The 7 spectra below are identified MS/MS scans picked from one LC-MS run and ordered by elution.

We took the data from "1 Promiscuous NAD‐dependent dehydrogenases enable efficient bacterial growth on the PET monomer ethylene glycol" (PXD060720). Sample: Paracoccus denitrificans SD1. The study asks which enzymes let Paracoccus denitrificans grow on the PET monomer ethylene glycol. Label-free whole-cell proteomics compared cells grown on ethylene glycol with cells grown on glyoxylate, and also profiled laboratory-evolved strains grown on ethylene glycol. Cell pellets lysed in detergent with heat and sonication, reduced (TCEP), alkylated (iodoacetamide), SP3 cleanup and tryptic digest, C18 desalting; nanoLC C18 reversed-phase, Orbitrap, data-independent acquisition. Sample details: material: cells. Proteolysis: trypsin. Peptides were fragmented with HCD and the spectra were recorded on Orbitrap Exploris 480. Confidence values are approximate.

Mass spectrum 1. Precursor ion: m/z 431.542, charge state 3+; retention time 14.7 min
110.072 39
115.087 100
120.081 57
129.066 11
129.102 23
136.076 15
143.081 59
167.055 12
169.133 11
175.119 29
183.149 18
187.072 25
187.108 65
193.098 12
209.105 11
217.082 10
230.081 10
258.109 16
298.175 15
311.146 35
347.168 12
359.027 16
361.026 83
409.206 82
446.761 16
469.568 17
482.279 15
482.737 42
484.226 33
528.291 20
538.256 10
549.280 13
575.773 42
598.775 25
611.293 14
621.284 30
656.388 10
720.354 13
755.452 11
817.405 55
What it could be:
1) AAGEFPVHHGDR, probability 99%
Matched intensity: 62%
What each peak is: imm(H) 110.072; a2 115.087; imm(F) 120.081; int(AG) 129.066; b2 143.081; y1 175.119; int(GE) 187.072; int(AGE) 258.109; y5++ 311.146; y3 347.168; y7++ 409.206; y8++ 482.737; y4 484.226; y9-H2O++ 538.256; y10++ 575.773; y11++ 611.293; y5 621.284; y6 720.354; y7 817.405

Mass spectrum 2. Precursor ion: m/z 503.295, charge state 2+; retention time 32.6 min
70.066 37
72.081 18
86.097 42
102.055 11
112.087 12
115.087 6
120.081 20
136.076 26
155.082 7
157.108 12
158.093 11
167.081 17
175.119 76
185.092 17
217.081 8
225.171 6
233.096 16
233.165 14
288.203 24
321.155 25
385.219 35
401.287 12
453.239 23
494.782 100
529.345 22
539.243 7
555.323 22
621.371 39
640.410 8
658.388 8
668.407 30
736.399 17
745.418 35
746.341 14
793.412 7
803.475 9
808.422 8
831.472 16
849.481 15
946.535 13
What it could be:
1) RLDAVIYR, probability 99%
Matched intensity: 61%
What each peak is: imm(V) 72.081; imm(L/I) 86.097; imm(R-NH3) 112.087; imm(Y) 136.076; y1-H2O 157.108; y1-NH3 158.093; y1 175.119; y2-NH3 321.155; b3 385.219; precursor-NH3++ 494.782; b5 555.323; y5 621.371; a6 640.410; b6 668.407; y6 736.399; a7 803.475; b7 831.472; y7 849.481

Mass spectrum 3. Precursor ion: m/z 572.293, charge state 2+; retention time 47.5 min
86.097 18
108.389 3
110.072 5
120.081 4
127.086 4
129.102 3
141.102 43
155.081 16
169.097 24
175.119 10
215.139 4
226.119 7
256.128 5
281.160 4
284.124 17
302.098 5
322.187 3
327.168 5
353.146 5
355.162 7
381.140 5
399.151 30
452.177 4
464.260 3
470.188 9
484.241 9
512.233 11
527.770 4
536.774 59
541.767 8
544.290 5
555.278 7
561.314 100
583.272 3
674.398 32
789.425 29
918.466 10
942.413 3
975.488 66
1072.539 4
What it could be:
1) APGEDIPAAFR, probability 99%
Matched intensity: 92%
What each peak is: imm(L/I) 86.097; imm(F) 120.081; int(PG-CO) 127.086; a2 141.102; int(PG) 155.081; b2 169.097; y1 175.119; b3 226.119; y5++ 281.160; int(PGE) 284.124; int(GED) 302.098; y2 322.187; a4 327.168; b4 355.162; int(PGED) 399.151; b5-H2O 452.177; y4 464.260; b5 470.188; int(PGEDI) 512.233; y10-H2O++ 527.770; y10++ 536.774; y5-NH3 544.290; a6 555.278; y5 561.314; b6 583.272; y6 674.398; y7 789.425; y8 918.466; y9 975.488; y10 1072.539

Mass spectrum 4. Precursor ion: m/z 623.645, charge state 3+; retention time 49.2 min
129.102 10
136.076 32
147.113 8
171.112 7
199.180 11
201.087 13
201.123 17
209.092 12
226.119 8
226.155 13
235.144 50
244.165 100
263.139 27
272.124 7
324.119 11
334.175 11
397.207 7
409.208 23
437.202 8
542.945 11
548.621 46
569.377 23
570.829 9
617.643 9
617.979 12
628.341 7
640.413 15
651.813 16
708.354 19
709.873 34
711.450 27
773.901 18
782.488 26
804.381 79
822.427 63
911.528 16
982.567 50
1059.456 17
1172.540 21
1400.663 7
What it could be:
1) QPDILALRDETEEDPK, probability 90%
Matched intensity: 34%
What each peak is: y1-H2O 129.102; y1 147.113; b2-NH3 209.092; b2 226.119; y2-H2O 226.155; y2 244.165; b3-NH3 324.119; b4-NH3 437.202; precursor-H2O+++ 617.643; precursor-H2O+++ 13C 617.979; y11++ 651.813; y12++ 708.354; b14-H2O++ 804.381

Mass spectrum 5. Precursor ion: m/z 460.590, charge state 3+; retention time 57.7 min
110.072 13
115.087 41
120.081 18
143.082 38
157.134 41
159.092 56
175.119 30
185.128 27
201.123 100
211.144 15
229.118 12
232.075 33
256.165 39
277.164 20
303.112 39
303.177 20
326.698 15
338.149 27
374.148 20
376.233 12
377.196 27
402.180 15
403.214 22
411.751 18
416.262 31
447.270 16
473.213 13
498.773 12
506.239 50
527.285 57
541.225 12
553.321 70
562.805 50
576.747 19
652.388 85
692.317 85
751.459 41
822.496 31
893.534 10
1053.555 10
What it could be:
1) AALAGCAAVVHLAGR, probability 90%
What each peak is: imm(H) 110.072; a2 115.087; b2 143.082; int(AL-CO) 157.134; y1 175.119; int(AL) 185.128; int(AGC) 232.075; b3 256.165; y5++ 277.164; int(AGCA) 303.112; y3 303.177; y6++ 326.698; y7++ 376.233; y8++ 411.751; y4 416.262; y9++ 447.270; y10++ 498.773; y11++ 527.285; y5 553.321; y12++ 562.805; y6 652.388; y7 751.459; y8 822.496; y9 893.534; y11 1053.555

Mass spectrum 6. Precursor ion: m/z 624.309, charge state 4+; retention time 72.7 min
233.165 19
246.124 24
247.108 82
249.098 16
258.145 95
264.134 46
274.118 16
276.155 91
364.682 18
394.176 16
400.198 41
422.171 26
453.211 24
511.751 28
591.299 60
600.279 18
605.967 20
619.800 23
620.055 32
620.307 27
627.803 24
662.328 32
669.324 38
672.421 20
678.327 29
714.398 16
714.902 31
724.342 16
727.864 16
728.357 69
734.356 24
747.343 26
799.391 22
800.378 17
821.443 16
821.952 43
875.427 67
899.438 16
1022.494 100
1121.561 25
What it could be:
1) QYFLQHVNQNTVFFHSLDEK, probability 90%
Matched intensity: 70%
What each peak is: y2-H2O 258.145; a2 264.134; b2-H2O 274.118; y2 276.155; y6++ 364.682; b6-H2O++ 400.198; b3-NH3 422.171; int(HSLD) 453.211; y8++ 511.751; y5 591.299; precursor-H2O++++ 619.800; precursor-NH3++++ 620.055; precursor-NH3++++ 13C 620.307; b10-H2O++ 627.803; b5-H2O 662.328; b11-H2O++ 678.327; y12-NH3++ 724.342; b12-H2O++ 727.864; y6 728.357; b6-H2O 799.391; b6-NH3 800.378; y7 875.427; b7-NH3 899.438; y8 1022.494; y9 1121.561

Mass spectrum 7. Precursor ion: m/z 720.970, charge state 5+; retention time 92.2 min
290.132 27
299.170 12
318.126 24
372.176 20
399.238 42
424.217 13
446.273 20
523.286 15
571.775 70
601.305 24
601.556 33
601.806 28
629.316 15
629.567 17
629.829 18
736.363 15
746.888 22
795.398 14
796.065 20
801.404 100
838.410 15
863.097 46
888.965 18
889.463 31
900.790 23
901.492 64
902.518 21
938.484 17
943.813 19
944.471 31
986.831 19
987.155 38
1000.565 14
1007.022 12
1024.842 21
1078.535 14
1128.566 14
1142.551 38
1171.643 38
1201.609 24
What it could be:
1) VLWMLEELGQPYEHVAVNPHSEGVRPFNPAGK, probability 90%
Matched intensity: 45%
What each peak is: int(LGQ) 299.170; int(LEE) 372.176; b3 399.238; y12++ 629.829; y14++ 746.888; y15-NH3++ 795.398; y22+++ 801.404; y24+++ 863.097; y17++ 888.965; y17++ 13C 889.463; y25+++ 900.790; y18++ 938.484; y26+++ 943.813; y27+++ 986.831; y19++ 1007.022; y11 1171.643; y22++ 1201.609